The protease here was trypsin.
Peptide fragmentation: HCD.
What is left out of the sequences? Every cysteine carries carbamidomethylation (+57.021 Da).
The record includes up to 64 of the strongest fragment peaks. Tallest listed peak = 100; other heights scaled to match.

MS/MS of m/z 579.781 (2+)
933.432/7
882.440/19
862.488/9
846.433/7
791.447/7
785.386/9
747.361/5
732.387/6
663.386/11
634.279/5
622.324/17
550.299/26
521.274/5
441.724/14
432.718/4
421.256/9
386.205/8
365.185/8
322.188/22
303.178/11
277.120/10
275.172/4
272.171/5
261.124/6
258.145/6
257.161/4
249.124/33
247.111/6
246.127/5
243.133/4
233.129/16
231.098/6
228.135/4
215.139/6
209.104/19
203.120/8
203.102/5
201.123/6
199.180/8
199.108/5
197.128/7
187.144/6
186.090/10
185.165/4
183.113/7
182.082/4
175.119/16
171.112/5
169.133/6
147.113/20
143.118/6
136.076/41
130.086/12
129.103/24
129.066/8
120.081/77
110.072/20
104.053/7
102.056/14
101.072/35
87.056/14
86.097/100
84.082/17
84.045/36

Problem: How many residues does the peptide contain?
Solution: It contains 10 residues.

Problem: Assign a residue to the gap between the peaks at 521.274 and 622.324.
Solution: gap=101.050; residue=threonine (T); residue mass=101.048

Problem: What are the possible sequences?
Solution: {"FEPYTGVSMK": "99%"}

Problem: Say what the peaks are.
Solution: 84.045 -> imm E-H2O, 84.082 -> imm K-NH3, 102.056 -> imm E, 104.053 -> imm M, 120.081 -> imm F, 129.103 -> y1-H2O+, 130.086 -> y1-NH3+, 136.076 -> imm Y, 147.113 -> y1+, 249.124 -> a2+, 258.145 -> int(TGV), 261.124 -> y2-NH3+, 277.120 -> b2+, 365.185 -> y3+, 432.718 -> y8-H2O++, 441.724 -> y8++, 521.274 -> y5+, 622.324 -> y6+, 785.386 -> y7+, 882.440 -> y8+
Likely also present: AHLVEIQVNGGTIEQK (3+, m/z 579.32): 209.104 -> b2+, 275.172 -> y2+, 322.188 -> b3+, 421.256 -> b4+, 550.299 -> b5+, 663.386 -> b6+, 732.387 -> y7+, 791.447 -> b7+, 846.433 -> y8+